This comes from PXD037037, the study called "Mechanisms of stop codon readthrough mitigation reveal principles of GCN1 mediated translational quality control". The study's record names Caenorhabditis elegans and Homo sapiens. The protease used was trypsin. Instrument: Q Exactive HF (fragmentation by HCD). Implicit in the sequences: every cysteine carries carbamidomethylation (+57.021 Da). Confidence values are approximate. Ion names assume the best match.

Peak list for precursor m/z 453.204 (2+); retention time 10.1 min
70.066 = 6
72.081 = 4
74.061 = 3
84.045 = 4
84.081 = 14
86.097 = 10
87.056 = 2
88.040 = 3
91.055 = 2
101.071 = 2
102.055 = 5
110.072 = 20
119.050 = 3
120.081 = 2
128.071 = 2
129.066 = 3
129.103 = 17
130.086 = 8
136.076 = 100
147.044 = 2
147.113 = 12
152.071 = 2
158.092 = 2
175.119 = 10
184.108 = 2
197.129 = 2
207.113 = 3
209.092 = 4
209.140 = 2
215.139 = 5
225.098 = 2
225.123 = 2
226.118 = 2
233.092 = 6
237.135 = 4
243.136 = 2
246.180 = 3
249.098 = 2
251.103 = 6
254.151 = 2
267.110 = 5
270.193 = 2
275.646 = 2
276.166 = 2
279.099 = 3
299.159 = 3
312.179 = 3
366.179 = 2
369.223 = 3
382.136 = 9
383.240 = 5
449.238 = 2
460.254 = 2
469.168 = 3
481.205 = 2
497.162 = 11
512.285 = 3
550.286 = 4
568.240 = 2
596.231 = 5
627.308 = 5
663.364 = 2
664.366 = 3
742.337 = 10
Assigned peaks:
- 147.113: y(1) +K
- 246.180: y(2) +V
- 383.240: y(3) +H
- 512.285: y(4) +E
- 627.308: y(5) +D
- 742.337: y(6) +D
- 279.099: b(2) +YD
- 129.103: y(1)-18
- 130.086: y(1)-17
- 251.103: a(2)
- 209.140: internal-HV-28
- 237.135: internal-HV
- 249.098: internal-EH-18
- 267.110: internal-EH
- 366.179: internal-EHV
- 382.136: internal-DEH
- 481.205: internal-DEHV
- 497.162: internal-DDEH
- 72.081: imm(V)
- 84.045: imm(E-18)
- 84.081: imm(K-17)
- 88.040: imm(D)
- 102.055: imm(E)
- 110.072: imm(H)
- 136.076: imm(Y)
Candidates:
  YDDEHVK | very strong
Elemental formula: C39H56N10O15
Calculated mass: 904.3927 Da
Bond coverage: 6 of 6
Organism: Caenorhabditis elegans
Order not shown by the fragments: none